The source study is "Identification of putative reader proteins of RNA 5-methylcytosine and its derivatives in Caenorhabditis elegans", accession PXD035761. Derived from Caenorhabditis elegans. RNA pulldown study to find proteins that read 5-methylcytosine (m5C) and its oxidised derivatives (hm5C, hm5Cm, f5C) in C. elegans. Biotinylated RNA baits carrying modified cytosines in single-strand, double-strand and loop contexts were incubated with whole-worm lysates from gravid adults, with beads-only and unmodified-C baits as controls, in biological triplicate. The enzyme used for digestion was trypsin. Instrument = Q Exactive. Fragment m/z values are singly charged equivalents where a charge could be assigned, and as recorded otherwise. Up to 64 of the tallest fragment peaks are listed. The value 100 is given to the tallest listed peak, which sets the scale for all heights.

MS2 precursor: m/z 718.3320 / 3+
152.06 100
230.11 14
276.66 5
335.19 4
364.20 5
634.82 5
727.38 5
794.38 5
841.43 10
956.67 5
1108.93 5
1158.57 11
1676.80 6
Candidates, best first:
1. GHGGPGMAAMQPGYGGPPGGRPF | 0.60
Peak assignments: 364.20 [y7(2+)], 727.38 [y7], 841.43 [y9], 1158.57 [y12]